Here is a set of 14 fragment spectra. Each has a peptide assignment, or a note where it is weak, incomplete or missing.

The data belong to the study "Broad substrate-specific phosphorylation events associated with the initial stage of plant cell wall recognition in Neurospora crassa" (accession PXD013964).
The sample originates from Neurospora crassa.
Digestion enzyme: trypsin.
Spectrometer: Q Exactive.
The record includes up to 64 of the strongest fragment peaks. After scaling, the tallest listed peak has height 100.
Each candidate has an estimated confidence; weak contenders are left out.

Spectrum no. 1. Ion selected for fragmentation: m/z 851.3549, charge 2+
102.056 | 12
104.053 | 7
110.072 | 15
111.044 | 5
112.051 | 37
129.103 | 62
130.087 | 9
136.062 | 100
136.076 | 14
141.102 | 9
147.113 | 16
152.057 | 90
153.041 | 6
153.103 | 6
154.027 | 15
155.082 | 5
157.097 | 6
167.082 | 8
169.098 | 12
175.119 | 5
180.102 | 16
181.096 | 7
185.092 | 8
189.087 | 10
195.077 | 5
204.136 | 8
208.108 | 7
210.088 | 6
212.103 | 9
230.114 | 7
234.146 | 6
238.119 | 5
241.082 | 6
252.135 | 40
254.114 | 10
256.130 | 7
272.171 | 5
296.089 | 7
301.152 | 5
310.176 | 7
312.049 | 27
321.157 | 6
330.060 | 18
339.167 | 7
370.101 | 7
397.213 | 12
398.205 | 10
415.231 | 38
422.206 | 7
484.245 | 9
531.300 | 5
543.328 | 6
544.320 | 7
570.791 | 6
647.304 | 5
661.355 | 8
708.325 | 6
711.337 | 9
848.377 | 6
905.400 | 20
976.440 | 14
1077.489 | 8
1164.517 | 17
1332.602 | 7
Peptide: TST(ph)PASTAGGGSYSSYK
Conf.: 98%
Modified residues: phosphorylation on T3 | Monoisotopic mass: 1700.6931 Da | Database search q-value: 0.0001 | Precursor neutral mass: 1700.695 Da
Fragment ions: 129.10 -> y1-H2O+; 130.09 -> y1-NH3+; 136.08 -> imm(Y); 147.11 -> y1+; 189.09 -> b2+; 310.18 -> y2+; 370.10 -> b3+; 484.25 -> y4+; 647.30 -> y5+; 708.33 -> y15-H3PO4++; 848.38 -> y8+; 905.40 -> y9+; 976.44 -> y10+; 1077.49 -> y11+; 1164.52 -> y12+; 1332.60 -> y14+

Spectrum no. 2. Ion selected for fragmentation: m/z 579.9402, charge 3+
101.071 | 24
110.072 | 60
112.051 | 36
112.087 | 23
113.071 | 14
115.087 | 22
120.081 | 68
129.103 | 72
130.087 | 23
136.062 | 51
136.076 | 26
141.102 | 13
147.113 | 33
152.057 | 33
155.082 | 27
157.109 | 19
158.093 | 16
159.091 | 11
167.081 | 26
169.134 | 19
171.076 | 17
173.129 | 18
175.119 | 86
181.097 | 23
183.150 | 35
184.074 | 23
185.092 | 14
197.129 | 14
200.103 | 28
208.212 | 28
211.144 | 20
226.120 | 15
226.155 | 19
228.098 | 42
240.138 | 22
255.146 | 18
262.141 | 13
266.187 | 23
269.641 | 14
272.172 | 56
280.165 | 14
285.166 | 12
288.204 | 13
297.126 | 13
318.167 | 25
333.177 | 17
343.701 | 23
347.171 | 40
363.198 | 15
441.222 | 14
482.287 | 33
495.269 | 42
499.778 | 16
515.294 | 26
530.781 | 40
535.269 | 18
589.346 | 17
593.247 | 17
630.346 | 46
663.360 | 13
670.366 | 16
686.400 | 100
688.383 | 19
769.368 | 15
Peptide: KPKSEDGS(ph)AQPSIADK
Conf.: 65%
Other contenders: KPKS(ph)EDGSAQPSIADK, probability 20%
Positional isomers that this scan does not fully resolve.
Precursor neutral mass: 1736.799 Da
Fragment ions under the best match: 101.07 -> imm(Q); 129.10 -> y1-H2O+; 130.09 -> y1-NH3+; 147.11 -> y1+; 226.16 -> b2+; 262.14 -> y2+; 333.18 -> y3+; 630.35 -> y6+

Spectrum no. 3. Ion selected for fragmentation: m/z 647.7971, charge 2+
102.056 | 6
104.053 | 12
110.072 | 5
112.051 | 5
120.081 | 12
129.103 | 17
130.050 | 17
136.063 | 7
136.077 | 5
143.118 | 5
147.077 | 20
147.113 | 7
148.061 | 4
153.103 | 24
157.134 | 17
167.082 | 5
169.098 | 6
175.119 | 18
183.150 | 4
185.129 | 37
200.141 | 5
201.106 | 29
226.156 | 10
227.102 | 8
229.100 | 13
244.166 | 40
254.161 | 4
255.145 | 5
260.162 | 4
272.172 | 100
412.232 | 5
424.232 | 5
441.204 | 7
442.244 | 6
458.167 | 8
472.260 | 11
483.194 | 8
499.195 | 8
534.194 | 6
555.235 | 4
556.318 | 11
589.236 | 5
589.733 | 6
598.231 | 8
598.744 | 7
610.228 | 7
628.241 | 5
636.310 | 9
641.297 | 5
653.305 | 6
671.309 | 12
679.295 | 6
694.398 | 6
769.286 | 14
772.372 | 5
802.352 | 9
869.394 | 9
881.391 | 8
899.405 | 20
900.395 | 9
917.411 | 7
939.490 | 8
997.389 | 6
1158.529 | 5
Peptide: LAIPMGGDST(ph)PR
Conf.: 85%
Other contenders: LAIPMGGDS(ph)TPR, probability 15%
Positional isomers that this scan does not fully resolve.
Modified residues: phosphorylation on T10 | Monoisotopic mass: 1293.5788 Da | Precursor neutral mass: 1293.580 Da
Fragment ions under the best match: 104.05 -> imm(M); 157.13 -> a2+; 175.12 -> y1+; 185.13 -> b2+; 254.16 -> y2-H2O+; 255.15 -> y2-NH3+; 272.17 -> y2+; 442.24 -> y4-H3PO4+; 499.20 -> y9++; 671.31 -> y7-H3PO4+; 769.29 -> y7+; 802.35 -> y8-H3PO4+; 899.41 -> y9-H3PO4+; 997.39 -> y9+

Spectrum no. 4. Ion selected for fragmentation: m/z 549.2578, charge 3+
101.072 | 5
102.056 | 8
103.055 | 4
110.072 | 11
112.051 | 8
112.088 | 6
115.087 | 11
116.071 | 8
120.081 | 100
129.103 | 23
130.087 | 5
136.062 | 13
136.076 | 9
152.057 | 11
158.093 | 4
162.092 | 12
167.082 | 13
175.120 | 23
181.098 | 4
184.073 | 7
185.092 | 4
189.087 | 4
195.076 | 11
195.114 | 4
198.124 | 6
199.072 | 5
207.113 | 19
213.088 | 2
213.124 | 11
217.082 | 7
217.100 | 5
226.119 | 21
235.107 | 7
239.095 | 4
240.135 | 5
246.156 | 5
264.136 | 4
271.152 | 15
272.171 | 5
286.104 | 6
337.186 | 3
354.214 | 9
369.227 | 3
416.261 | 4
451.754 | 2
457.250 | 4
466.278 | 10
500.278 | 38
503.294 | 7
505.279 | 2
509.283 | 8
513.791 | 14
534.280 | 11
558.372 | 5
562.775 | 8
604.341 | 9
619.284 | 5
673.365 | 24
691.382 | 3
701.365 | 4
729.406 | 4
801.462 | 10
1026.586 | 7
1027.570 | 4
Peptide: FSESAPQKS(ph)TSGIAR
Conf.: 95%
Modified residues: phosphorylation on S9 | Monoisotopic mass: 1644.7509 Da | Precursor neutral mass: 1644.752 Da
Fragment ions: 101.07 -> imm(Q); 102.06 -> imm(E); 112.09 -> imm(R-NH3); 120.08 -> imm(F); 158.09 -> y1-NH3+; 175.12 -> y1+; 207.11 -> a2+; 217.10 -> b2-H2O+; 235.11 -> b2+; 246.16 -> y2+; 337.19 -> y7-H3PO4++; 354.21 -> internal PQK; 416.26 -> y4+; 503.29 -> y5+; 513.79 -> y10-H3PO4++; 562.78 -> y10++; 604.34 -> y6+; 673.37 -> y7-H3PO4+; 801.46 -> y8-H3PO4+

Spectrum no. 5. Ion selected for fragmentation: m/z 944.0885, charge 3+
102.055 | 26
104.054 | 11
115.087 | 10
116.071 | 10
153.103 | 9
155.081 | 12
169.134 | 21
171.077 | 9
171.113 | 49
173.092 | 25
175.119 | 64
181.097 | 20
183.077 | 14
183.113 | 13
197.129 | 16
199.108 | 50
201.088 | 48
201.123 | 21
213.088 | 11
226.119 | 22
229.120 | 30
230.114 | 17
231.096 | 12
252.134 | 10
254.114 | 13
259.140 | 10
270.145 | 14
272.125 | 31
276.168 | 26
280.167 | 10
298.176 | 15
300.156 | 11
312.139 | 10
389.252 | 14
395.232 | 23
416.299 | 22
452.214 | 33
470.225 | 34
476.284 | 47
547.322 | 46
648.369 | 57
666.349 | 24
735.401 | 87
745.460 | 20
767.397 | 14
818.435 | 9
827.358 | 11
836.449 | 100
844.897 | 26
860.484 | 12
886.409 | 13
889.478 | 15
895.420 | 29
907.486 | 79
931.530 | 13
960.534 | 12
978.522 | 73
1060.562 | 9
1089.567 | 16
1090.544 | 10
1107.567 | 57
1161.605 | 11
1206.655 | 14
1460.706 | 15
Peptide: EAAPTPVTSEDS(ph)ETEVEAATSTASLTR
Conf.: 40%
Other contenders: EAAPTPVTS(ph)EDSETEVEAATSTASLTR, probability 30%; EAAPTPVTSEDSET(ph)EVEAATSTASLTR, probability 20%
Positional isomers that this scan does not fully resolve.
Precursor neutral mass: 2829.244 Da
Fragment ions under the best match: 102.06 -> a1+; 169.13 -> internal PV-CO; 171.11 -> internal PT-CO; 173.09 -> a2+; 175.12 -> y1+; 181.10 -> internal PT-H2O; 183.08 -> b2-H2O+; 183.11 -> internal VT-H2O; 197.13 -> internal PV; 199.11 -> internal PT; 201.09 -> b2+; 201.12 -> internal VT; 213.09 -> internal ET-H2O; 229.12 -> internal EV; 231.10 -> internal ET; 252.13 -> internal APT-H2O; 254.11 -> b3-H2O+; 259.14 -> y2-NH3+; 270.15 -> internal APT; 272.13 -> b3+; 276.17 -> y2+; 280.17 -> internal TPV-H2O; 298.18 -> internal TPV; 300.16 -> internal VEA; 389.25 -> y3+; 395.23 -> internal PTPV; 452.21 -> b5-H2O+; 470.23 -> b5+; 476.28 -> y4+; 547.32 -> y5+; 648.37 -> y6+; 666.35 -> b7+; 735.40 -> y7+; 767.40 -> b8+; 818.44 -> y8-H2O+; 836.45 -> y8+; 889.48 -> y9-H2O+; 907.49 -> y9+; 978.52 -> y10+; 1090.54 -> y11-NH3+; 1107.57 -> y11+

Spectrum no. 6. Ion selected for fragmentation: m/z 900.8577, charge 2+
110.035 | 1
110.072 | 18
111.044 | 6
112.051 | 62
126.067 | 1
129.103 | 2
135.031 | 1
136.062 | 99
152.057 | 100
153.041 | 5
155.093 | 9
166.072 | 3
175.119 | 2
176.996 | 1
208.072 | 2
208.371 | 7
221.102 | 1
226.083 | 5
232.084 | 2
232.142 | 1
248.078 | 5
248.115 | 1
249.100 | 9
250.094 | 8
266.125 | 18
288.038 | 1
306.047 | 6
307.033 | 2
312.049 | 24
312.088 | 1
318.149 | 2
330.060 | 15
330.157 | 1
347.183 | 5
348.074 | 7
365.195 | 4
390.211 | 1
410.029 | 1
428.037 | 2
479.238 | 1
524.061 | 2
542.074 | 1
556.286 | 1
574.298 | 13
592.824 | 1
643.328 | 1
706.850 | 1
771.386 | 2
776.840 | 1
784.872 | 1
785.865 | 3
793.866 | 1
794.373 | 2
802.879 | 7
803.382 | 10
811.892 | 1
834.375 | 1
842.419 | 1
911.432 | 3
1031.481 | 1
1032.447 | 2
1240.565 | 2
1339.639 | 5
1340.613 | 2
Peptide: HQVNGS(ph)ASAGAS(ph)PSGTGR
Conf.: 55%
Other contenders: HQVNGSAS(ph)AGAS(ph)PSGTGR, probability 40%
Positional isomers that this scan does not fully resolve.
Precursor neutral mass: 1799.701 Da
Fragment ions under the best match: 110.07 -> imm(H); 175.12 -> y1+; 232.14 -> y2+; 248.12 -> b2-H2O+; 249.10 -> b2-NH3+; 266.13 -> b2+; 347.18 -> b3-H2O+; 365.20 -> b3+; 390.21 -> y4+; 479.24 -> b4+; 556.29 -> y6-H2O+; 574.30 -> y6+; 643.33 -> y7-H3PO4+; 771.39 -> y9-H3PO4+; 842.42 -> y10-H3PO4+

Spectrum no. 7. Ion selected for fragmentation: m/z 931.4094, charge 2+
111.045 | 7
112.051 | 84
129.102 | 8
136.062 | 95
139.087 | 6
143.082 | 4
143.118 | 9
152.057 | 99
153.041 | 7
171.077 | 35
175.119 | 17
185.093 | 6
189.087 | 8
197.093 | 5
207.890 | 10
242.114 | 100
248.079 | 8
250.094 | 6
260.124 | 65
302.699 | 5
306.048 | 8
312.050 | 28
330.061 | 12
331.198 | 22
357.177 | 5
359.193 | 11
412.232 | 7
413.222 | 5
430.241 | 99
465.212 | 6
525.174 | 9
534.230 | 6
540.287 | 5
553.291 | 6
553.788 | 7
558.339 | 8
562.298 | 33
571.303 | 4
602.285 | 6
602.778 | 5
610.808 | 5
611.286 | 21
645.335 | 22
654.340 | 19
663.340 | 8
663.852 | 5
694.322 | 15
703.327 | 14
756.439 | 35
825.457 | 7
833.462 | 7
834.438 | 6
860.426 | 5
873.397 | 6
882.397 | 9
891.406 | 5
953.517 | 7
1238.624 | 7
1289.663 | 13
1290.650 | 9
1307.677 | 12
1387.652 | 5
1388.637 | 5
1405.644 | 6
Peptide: TSAVPS(ph)STGAS(ph)PTKPSAR
Conf.: 35%
Other contenders: TSAVPSST(ph)GAS(ph)PTKPSAR, probability 30%; TSAVPSS(ph)TGAS(ph)PTKPSAR, probability 30%
Positional isomers that this scan does not fully resolve.
Precursor neutral mass: 1860.804 Da
Fragment ions under the best match: 171.08 -> b2-H2O+; 175.12 -> y1+; 189.09 -> b2+; 242.11 -> b3-H2O+; 260.12 -> b3+; 331.20 -> a4+; 359.19 -> b4+; 412.23 -> y4-H2O+; 430.24 -> y4+; 558.34 -> y5+; 571.30 -> y12-H3PO4++; 611.29 -> y12-H2O++; 703.33 -> y14-H3PO4++; 756.44 -> y7+; 825.46 -> y8-H3PO4+; 953.52 -> y10-H3PO4+; 1405.64 -> y14-H3PO4+

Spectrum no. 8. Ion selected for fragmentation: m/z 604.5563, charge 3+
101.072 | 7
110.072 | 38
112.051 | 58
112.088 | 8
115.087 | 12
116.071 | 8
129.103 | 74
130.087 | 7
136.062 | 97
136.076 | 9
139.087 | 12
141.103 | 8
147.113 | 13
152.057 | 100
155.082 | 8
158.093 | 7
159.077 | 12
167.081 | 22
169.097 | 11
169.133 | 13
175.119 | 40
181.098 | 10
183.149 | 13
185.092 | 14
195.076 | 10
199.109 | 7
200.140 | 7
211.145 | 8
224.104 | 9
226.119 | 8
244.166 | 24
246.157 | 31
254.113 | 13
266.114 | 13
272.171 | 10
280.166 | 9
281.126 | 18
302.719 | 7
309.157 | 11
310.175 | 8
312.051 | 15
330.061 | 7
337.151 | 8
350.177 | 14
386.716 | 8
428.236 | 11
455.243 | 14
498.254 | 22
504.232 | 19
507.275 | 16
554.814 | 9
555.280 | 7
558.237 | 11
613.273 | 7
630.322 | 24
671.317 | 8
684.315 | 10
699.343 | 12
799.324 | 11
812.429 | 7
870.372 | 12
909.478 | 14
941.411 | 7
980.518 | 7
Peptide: S(ph)PSMDDSAAADADHDAR
Conf.: 60%
Other contenders: SPS(ph)MDDSAAADADHDAR, probability 25%; SPSMDDS(ph)AAADADHDAR, probability 15%
Positional isomers that this scan does not fully resolve.
Precursor neutral mass: 1810.647 Da
Fragment ions under the best match: 110.07 -> imm(H); 112.09 -> imm(R-NH3); 158.09 -> y1-NH3+; 167.08 -> b2-H3PO4+; 175.12 -> y1+; 181.10 -> y3++; 246.16 -> y2+; 254.11 -> b3-H3PO4+; 613.27 -> y5+; 684.32 -> y6+; 799.32 -> y7+; 870.37 -> y8+; 941.41 -> y9+

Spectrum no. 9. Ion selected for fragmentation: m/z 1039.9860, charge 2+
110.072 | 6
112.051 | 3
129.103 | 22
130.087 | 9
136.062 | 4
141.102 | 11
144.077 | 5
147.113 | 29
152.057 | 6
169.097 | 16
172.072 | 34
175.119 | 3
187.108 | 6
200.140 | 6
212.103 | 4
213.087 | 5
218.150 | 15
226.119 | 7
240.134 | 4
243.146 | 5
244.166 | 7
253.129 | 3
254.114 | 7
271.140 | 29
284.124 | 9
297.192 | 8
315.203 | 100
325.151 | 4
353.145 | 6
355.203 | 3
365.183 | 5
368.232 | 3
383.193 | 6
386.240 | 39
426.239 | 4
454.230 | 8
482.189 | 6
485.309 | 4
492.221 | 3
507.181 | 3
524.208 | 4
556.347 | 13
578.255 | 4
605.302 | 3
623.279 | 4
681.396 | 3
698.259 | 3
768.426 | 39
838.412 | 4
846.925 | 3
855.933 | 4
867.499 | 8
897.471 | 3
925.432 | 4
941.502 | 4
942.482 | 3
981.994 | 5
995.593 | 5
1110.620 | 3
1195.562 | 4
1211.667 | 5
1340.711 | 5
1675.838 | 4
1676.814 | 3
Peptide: NGVSS(ph)DVETDKVPDAVAPAK
Conf.: 65%
Other contenders: NGVS(ph)SDVETDKVPDAVAPAK, probability 35%
Positional isomers that this scan does not fully resolve.
Precursor neutral mass: 2077.957 Da
Fragment ions under the best match: 129.10 -> y1-H2O+; 130.09 -> y1-NH3+; 141.10 -> internal AP-CO; 144.08 -> a2+; 147.11 -> y1+; 169.10 -> internal AP; 172.07 -> b2+; 187.11 -> internal VS; 200.14 -> y2-H2O+; 213.09 -> internal PD; 218.15 -> y2+; 240.13 -> internal APA; 243.15 -> a3+; 253.13 -> b3-H2O+; 254.11 -> b3-NH3+; 271.14 -> b3+; 284.12 -> internal PDA; 297.19 -> y3-H2O+; 315.20 -> y3+; 368.23 -> y4-H2O+; 383.19 -> internal VPDA; 386.24 -> y4+; 454.23 -> internal PDAVA; 485.31 -> y5+; 556.35 -> y6+; 768.43 -> y8+; 855.93 -> y17-H3PO4++; 867.50 -> y9+; 995.59 -> y10+; 1110.62 -> y11+; 1211.67 -> y12+; 1340.71 -> y13+

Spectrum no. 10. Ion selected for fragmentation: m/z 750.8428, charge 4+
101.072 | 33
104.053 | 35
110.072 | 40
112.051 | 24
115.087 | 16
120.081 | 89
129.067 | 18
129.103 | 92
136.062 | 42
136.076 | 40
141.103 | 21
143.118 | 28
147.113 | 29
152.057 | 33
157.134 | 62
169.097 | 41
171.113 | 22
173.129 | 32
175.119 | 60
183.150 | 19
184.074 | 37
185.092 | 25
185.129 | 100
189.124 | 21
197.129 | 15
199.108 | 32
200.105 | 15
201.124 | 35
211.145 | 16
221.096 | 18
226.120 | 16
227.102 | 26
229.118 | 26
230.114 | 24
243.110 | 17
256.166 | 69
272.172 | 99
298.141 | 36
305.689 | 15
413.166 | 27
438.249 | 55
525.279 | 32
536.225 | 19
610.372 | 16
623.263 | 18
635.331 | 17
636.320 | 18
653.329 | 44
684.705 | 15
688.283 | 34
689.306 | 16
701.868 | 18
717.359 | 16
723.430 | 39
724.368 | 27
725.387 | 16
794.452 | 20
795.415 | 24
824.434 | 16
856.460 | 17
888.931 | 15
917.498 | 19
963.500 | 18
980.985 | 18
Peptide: LAALATADHQMKPAEPEADM(ox)AAQSPS(ph)PR
Conf.: 85%
Other contenders: none of these, probability 15%
Modified residues: oxidation on M20 and phosphorylation on S26 | Monoisotopic mass: 2999.3518 Da | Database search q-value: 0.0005 | Precursor neutral mass: 2999.342 Da
Fragment ions: 101.07 -> imm(Q); 104.05 -> imm(M); 110.07 -> imm(H); 157.13 -> a2+; 175.12 -> y1+; 185.13 -> b2+; 256.17 -> b3+; 272.17 -> y2+; 298.14 -> internal PAE; 413.17 -> internal PEAD; 438.25 -> y4-H3PO4+; 525.28 -> y5-H3PO4+; 536.23 -> y4+; 623.26 -> y5+; 701.87 -> b14-NH3++; 724.37 -> y7-H3PO4+; 795.42 -> y8-H3PO4+; 980.99 -> b19++

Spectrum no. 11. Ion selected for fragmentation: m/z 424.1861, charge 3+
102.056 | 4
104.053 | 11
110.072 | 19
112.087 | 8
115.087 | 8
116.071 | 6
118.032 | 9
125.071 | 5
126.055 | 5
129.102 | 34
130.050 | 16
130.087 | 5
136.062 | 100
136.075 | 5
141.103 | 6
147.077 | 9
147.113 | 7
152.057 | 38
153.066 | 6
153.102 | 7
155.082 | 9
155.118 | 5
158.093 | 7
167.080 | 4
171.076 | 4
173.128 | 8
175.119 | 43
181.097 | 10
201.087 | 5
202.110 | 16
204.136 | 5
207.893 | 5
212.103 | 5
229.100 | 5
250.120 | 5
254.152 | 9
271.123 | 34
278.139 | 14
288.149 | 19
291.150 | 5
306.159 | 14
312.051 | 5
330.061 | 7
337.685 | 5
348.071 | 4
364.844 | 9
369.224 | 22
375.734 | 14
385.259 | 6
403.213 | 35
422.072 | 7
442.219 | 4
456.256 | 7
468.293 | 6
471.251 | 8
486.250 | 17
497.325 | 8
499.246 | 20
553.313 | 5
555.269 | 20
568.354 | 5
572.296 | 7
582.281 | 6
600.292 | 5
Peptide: MRPGGTST(ph)PMR
Conf.: 90%
Other contenders: MRPGGTS(ph)TPMR, probability 5%
Positional isomers that this scan does not fully resolve.
Modified residues: phosphorylation on T8 | Monoisotopic mass: 1269.5359 Da | Precursor neutral mass: 1269.536 Da
Fragment ions under the best match: 104.05 -> imm(M); 112.09 -> imm(R-NH3); 158.09 -> y1-NH3+; 175.12 -> y1+; 202.11 -> y3++; 212.10 -> internal PGG; 271.12 -> b2-NH3+; 288.15 -> b2+; 306.16 -> y2+; 403.21 -> y3+; 442.22 -> b4+; 471.25 -> a5+; 486.25 -> y4-H3PO4+; 499.25 -> b5+; 572.30 -> a6+; 582.28 -> b6-H2O+; 600.29 -> b6+

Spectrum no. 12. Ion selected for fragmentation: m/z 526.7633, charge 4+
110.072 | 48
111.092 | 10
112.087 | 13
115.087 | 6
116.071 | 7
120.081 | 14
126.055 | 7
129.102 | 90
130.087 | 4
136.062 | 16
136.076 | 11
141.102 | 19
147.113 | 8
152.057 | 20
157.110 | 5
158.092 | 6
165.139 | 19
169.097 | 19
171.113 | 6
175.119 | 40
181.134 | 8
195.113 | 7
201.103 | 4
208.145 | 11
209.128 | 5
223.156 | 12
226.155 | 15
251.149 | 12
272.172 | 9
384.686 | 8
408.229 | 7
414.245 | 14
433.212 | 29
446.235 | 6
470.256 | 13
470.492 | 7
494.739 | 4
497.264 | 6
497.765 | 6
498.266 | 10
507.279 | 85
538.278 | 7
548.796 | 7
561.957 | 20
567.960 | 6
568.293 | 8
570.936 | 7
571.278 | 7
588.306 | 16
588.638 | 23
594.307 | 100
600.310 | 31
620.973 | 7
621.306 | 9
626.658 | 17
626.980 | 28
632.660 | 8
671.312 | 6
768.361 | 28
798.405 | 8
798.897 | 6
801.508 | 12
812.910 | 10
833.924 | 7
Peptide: KPPASSGRET(ph)PTGSTRPAAR
Conf.: 70%
Other contenders: KPPAS(ph)SGRETPTGSTRPAAR, probability 10%; KPPASS(ph)GRETPTGSTRPAAR, probability 5%
Positional isomers that this scan does not fully resolve.
Precursor neutral mass: 2103.024 Da
Fragment ions under the best match: 112.09 -> imm(R-NH3); 157.11 -> y1-H2O+; 158.09 -> y1-NH3+; 175.12 -> y1+; 208.15 -> b2-H2O+; 209.13 -> b2-NH3+; 226.16 -> b2+; 408.23 -> y8++; 414.25 -> y4+; 494.74 -> y19++++; 497.26 -> b10-H3PO4++; 497.77 -> b10-H3PO4++ isotope; 507.28 -> y10++; 548.80 -> y11-H3PO4++; 570.94 -> y16+++; 600.31 -> internal PTGSTR

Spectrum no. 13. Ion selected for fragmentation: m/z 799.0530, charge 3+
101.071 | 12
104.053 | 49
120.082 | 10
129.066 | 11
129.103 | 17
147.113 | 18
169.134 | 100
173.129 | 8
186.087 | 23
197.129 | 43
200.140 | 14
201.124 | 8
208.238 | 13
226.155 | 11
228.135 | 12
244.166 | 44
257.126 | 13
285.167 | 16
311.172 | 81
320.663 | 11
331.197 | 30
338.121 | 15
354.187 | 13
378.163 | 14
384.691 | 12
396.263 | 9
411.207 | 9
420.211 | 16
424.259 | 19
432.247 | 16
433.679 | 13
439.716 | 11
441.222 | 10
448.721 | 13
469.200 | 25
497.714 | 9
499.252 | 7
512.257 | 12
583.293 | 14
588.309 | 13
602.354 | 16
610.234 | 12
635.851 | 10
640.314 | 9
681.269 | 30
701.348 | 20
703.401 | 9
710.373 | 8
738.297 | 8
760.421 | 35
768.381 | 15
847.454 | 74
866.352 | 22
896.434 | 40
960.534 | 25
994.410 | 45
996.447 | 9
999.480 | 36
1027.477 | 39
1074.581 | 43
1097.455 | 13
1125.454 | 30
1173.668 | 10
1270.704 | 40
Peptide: RQS(ph)SAAGQAGMPVNLSGTGLTSPK
Conf.: 80%
Other contenders: RQSS(ph)AAGQAGMPVNLSGTGLTSPK, probability 20%
Positional isomers that this scan does not fully resolve.
Precursor neutral mass: 2394.137 Da
Fragment ions under the best match: 101.07 -> imm(Q); 104.05 -> imm(M); 129.07 -> internal AG; 129.10 -> y1-H2O+; 147.11 -> y1+; 169.13 -> internal PV-CO; 173.13 -> internal LS-CO; 186.09 -> internal GQ; 197.13 -> internal PV; 200.14 -> internal NL-CO; 201.12 -> internal LS; 226.16 -> y2-H2O+; 228.14 -> internal NL; 244.17 -> y2+; 257.13 -> internal AGQ; 285.17 -> b2+; 311.17 -> internal PVN; 320.66 -> b7-H3PO4++; 331.20 -> y3+; 354.19 -> b3-H3PO4+; 384.69 -> b8-H3PO4++; 420.21 -> b9-H3PO4++; 424.26 -> internal PVNL; 432.25 -> y4+; 433.68 -> b8++; 441.22 -> b4-H3PO4+; 448.72 -> b10-H3PO4++; 469.20 -> b9++; 497.71 -> b10++; 512.26 -> b5-H3PO4+; 583.29 -> b6-H3PO4+; 602.35 -> y6+; 610.23 -> b5+; 635.85 -> y13++; 640.31 -> b7-H3PO4+; 681.27 -> b6+; 703.40 -> y7+; 738.30 -> b7+; 760.42 -> y8+; 768.38 -> b8-H3PO4+; 847.45 -> y9+; 866.35 -> b8+; 896.43 -> b10-H3PO4+; 960.53 -> y10+; 994.41 -> b10+; 1027.48 -> b11-H3PO4+; 1074.58 -> y11+; 1097.46 -> a11+; 1125.45 -> b11+; 1270.70 -> y13+

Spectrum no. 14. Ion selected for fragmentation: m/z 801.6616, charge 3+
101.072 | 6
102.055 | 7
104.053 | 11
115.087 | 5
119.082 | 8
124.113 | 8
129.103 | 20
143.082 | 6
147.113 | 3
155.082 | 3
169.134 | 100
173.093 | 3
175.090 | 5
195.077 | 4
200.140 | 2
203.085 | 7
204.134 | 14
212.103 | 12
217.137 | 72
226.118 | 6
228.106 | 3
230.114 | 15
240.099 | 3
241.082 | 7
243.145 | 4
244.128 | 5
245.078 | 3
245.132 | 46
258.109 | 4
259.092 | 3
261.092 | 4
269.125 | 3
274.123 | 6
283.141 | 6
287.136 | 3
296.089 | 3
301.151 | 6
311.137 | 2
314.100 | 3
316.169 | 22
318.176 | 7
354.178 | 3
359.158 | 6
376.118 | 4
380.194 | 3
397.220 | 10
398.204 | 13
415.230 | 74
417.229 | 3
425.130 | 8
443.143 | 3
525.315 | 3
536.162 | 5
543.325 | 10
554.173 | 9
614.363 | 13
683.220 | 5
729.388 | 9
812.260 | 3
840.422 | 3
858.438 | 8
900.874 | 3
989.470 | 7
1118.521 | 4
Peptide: LMAATQEES(ph)DEEMEDAKPNGK
Conf.: 65%
Other contenders: LMAAT(ph)QEESDEEMEDAKPNGK, probability 30%
Positional isomers that this scan does not fully resolve.
Precursor neutral mass: 2401.963 Da
Fragment ions under the best match: 101.07 -> imm(Q); 102.06 -> imm(E); 104.05 -> imm(M); 115.09 -> internal AA-CO; 129.10 -> y1-H2O+; 143.08 -> internal AA; 147.11 -> y1+; 155.08 -> internal AT-H2O; 173.09 -> internal AT; 175.09 -> internal MA-CO; 200.14 -> internal AK; 203.09 -> internal MA; 204.13 -> y2+; 212.10 -> internal PN; 217.14 -> a2+; 226.12 -> internal AAT-H2O; 230.11 -> internal TQ; 240.10 -> internal QE-H2O; 241.08 -> internal EE-H2O; 244.13 -> internal AAT; 245.08 -> internal DE; 245.13 -> b2+; 258.11 -> internal QE; 259.09 -> internal EE; 261.09 -> internal EM; 269.13 -> internal PNG; 274.12 -> internal MAA; 301.15 -> y3-NH3+; 316.17 -> b3+; 318.18 -> y3+; 359.16 -> internal TQE; 376.12 -> internal MED; 397.22 -> y4-H2O+; 398.20 -> y4-NH3+; 415.23 -> y4+; 543.33 -> y5+; 614.36 -> y6+; 729.39 -> y7+; 840.42 -> y8-H2O+; 858.44 -> y8+; 989.47 -> y9+; 1118.52 -> y10+